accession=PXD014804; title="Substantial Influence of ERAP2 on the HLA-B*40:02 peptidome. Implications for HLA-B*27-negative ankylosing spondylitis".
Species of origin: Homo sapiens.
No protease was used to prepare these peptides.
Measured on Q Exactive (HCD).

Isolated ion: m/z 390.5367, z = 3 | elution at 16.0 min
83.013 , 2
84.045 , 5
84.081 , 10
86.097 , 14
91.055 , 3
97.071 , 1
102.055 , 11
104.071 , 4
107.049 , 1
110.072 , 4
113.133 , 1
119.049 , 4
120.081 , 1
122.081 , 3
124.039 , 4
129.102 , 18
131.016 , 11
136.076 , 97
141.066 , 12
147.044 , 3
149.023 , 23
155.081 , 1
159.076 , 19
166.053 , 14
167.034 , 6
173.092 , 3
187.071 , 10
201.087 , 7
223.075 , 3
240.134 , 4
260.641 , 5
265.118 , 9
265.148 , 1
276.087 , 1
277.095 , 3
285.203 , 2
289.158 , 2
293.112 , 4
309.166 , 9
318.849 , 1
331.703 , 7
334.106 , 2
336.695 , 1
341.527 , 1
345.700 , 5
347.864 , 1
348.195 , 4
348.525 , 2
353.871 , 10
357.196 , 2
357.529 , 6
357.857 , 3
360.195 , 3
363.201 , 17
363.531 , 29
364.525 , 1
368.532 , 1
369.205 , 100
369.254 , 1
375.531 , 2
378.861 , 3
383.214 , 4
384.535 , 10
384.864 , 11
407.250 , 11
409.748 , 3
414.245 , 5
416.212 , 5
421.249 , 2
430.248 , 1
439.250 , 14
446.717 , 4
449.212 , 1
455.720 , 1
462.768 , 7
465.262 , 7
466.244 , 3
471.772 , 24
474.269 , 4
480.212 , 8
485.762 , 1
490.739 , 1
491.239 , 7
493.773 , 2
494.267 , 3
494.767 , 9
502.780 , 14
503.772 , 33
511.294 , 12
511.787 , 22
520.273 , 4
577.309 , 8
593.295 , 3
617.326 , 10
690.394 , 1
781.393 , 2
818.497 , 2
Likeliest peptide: YERKIKEGM(+15.99) (confidence 0.99)
Modifications: oxidation on M9 | Formula: C50H84N14O16S | Mass error: -2.4 ppm | Share of listed intensity explained: 60% | Bond coverage: 8 of 8 | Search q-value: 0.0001 | Source protein: SAP30-binding protein (SAP30BP, Q9UHR5) | Order taken from the database: none
Matched peaks: 84.045 -> E-H2O immonium, 84.081 -> K-NH3 immonium, 86.097 -> L/I immonium, 102.055 -> E immonium, 136.076 -> Y immonium, 159.076 -> y2-CH4SO, 166.053 -> y1, 223.075 -> y2, 265.118 -> a2, 289.158 -> b4 2+, 293.112 -> b2, 334.106 -> y3-H2O, 336.695 -> b5-H2O 2+, 345.700 -> b5 2+, 369.205 -> precursor-CH4SO 3+, 384.535 -> precursor-H2O 3+, 384.864 -> precursor-NH3 3+, 407.250 -> y7-CH4SO 2+, 409.748 -> b6 2+, 414.245 -> ERK internal, 416.212 -> y4-CH4SO, 430.248 -> y7-H2O 2+, 439.250 -> y7 2+, 449.212 -> b3, 465.262 -> b7-H2O 2+, 471.772 -> y8-CH4SO 2+, 474.269 -> b7 2+, 480.212 -> y4, 493.773 -> b8-H2O 2+, 494.267 -> b8-NH3 2+, 494.767 -> y8-H2O 2+, 502.780 -> b8 2+, 503.772 -> y8 2+, 577.309 -> b4, 593.295 -> y5, 690.394 -> b5